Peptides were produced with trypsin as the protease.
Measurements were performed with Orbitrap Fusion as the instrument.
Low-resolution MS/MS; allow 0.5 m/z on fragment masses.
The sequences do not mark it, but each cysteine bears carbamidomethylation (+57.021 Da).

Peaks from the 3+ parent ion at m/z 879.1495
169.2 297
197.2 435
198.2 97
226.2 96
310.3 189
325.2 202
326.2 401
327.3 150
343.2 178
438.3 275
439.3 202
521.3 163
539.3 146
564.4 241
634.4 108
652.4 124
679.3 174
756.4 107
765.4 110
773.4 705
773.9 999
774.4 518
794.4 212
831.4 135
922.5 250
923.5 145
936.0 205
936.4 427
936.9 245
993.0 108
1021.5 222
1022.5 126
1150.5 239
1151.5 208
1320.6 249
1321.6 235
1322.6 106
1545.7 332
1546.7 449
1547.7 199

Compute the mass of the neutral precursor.
That works out to 2634.427 Da: (m/z − 1.00728) × 3.

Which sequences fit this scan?
1. PVIQTLLPLDPQGLEVKDDEIFR 99%

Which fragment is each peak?
773.9 is y13^2, 197.2 is b2, 936.4 is y16^2, 1545.7 is y13, 169.2 is a2, 438.3 is b4, 922.5 is y7, 1320.6 is y11, 564.4 is y4, 1150.5 is y9, 1321.6 is y11 iso1, 1021.5 is y8, 794.4 is y6, 1151.5 is y9 iso1, 310.3 is b3, 679.3 is y5, 521.3 is b5-H2O, 539.3 is b5, 923.5 is y7 iso1, 831.4 is y14^2, 1022.5 is y8 iso1, 652.4 is b6, 765.4 is b7, 634.4 is b6-H2O, 993.0 is y17^2

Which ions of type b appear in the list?
b2, b3, b4, b5, b6 and b7.